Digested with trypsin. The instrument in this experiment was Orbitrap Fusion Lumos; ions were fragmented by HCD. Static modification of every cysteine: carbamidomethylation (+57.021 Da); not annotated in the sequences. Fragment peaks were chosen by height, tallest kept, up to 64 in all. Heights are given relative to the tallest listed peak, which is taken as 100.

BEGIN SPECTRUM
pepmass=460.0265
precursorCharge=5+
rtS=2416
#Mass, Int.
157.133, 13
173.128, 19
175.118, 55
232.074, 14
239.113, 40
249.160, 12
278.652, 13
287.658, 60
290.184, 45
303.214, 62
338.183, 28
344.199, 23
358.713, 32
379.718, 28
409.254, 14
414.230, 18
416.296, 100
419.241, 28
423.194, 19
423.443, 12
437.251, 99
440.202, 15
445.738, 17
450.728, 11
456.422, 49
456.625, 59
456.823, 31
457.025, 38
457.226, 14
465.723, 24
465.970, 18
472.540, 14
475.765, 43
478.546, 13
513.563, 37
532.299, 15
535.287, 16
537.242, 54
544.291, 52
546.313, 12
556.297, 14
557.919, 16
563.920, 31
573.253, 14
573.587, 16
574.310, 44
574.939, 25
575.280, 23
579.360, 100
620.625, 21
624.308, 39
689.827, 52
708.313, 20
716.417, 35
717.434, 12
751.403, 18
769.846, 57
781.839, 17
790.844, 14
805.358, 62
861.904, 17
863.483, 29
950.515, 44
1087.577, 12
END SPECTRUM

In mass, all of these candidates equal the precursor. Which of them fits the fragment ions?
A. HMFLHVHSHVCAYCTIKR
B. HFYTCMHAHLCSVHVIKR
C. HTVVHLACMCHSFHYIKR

The peptide is HTVVHLACMCHSFHYIKR (C). In terms of matched b and y ions, the counts are 3 for A, 3 for B and 31 for C.

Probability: 99%
Interpreted peaks: 175.118 = y1, 232.074 = internal AC, 239.113 = b2, 278.652 = b5-H2O++, 287.658 = b5++, 290.184 = y4++, 303.214 = y2, 338.183 = b3, 344.199 = b6++, 358.713 = y5++, 379.718 = b7++, 409.254 = a4, 416.296 = y3, 419.241 = b4-H2O, 437.251 = b4, 450.728 = b8-H2O++, 456.422 = p-H2O^5, 456.625 = p-NH3^5, 456.823 = p-NH3^5 isotope, 457.025 = p-NH3^5 2nd isotope, 457.226 = p-NH3^5 3rd isotope, 475.765 = y7++, 478.546 = b12+++, 513.563 = y11+++, 535.287 = y8-H2O++, 537.242 = y12+++, 544.291 = y8++, 546.313 = a5, 556.297 = b5-H2O, 573.253 = b14+++, 573.587 = b14+++ isotope, 574.310 = b5, 574.939 = y13+++, 579.360 = y4, 620.625 = y14+++, 624.308 = y9++, 689.827 = y10++, 708.313 = b12-H2O++, 716.417 = y5, 769.846 = y11++, 781.839 = b13-H2O++, 790.844 = b13++, 805.358 = y12++, 861.904 = y13++, 863.483 = y6, 950.515 = y7, 1087.577 = y8